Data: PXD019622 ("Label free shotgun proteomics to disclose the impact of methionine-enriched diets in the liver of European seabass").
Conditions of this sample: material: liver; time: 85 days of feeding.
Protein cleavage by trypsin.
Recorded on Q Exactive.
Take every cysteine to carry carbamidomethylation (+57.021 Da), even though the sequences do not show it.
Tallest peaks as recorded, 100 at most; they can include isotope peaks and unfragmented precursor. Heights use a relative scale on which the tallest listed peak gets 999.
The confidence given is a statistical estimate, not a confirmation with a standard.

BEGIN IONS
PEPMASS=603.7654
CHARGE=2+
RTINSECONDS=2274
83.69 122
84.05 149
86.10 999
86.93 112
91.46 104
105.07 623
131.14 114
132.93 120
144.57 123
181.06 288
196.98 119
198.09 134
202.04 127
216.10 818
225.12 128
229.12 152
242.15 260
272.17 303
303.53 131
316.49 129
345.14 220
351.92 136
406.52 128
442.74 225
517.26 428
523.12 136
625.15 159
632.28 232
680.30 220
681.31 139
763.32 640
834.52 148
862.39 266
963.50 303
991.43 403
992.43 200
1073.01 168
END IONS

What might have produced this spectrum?
SQEVMDMNPR
Match probability: 0.99
Runners-up: none

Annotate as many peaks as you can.
272.17 is y2, 517.26 is y4, 632.28 is y5, 763.32 is y6, 862.39 is y7, 991.43 is y8, 216.10 is b2, 345.14 is b3, 198.09 is b2-H2O, 84.05 is imm(E-H2O), 992.43 is y8 13C

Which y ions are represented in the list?
y2, y4, y5, y6, y7 and y8.

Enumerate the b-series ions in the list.
b2 and b3.

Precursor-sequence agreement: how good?
The theoretical value, m/z 603.7657, yields a relative error of -0.5 ppm.

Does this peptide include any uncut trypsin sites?
No.